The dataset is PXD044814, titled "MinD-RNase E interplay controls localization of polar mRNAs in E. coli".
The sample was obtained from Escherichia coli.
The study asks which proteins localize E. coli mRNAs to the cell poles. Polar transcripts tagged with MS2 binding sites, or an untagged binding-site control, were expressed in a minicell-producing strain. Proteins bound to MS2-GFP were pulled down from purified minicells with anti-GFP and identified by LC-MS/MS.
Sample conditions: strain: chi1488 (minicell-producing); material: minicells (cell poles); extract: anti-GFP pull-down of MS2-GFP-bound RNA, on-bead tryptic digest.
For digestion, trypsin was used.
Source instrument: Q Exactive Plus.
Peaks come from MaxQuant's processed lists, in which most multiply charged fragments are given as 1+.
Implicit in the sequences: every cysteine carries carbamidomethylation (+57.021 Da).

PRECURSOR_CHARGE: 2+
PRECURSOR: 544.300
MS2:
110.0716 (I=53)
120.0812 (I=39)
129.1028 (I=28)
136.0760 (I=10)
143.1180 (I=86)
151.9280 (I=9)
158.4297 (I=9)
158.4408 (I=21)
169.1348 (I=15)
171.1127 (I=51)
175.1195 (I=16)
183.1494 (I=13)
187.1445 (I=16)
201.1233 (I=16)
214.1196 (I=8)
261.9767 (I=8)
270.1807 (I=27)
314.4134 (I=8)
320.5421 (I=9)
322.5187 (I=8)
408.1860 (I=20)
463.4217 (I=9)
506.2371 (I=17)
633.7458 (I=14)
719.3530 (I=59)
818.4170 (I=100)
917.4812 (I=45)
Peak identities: 175.1195 y(1) +R | 506.2371 y(4) +AEM | 719.3530 y(6) +NV | 818.4170 y(7) +V | 917.4812 y(8) +V | 171.1127 b(2) +GI | 270.1807 b(3) +V | 143.1180 a(2) | 214.1196 int VN
Candidate peptides:
1. GIVVNVAEMR	confident, 99%
Modified residues: none
Intensity explained: 57%
Bonds covered: 5 of 9
Observed mass: 1086.585 Da
Order taken from the database: G1-I2, N5-V6, A7-M9